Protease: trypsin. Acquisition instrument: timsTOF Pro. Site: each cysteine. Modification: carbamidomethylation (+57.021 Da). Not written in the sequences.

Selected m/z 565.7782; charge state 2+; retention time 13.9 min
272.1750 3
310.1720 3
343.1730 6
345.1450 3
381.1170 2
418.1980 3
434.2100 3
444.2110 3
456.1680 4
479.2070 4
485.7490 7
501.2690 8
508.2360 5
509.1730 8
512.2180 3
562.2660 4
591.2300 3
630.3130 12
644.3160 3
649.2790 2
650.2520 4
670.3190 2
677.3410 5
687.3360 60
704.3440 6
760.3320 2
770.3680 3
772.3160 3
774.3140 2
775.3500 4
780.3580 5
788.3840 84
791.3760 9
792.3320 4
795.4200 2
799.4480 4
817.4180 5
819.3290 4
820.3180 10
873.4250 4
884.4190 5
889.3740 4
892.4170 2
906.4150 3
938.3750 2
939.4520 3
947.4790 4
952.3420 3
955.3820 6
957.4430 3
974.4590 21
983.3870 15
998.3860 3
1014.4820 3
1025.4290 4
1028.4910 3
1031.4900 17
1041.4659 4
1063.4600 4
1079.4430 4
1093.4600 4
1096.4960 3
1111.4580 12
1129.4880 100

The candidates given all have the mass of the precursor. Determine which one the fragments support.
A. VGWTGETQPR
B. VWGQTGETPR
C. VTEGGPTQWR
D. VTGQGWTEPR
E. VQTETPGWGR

Answer: A

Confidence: 99%
Fragment assignments:
m/z 501.2690: y4
m/z 630.3130: y5
m/z 687.3360: y6
m/z 788.3840: y7
m/z 974.4590: y8
m/z 1031.4900: y9
m/z 343.1730: b3
m/z 670.3190: y6-NH3
m/z 770.3680: y7-H2O
m/z 957.4430: y8-NH3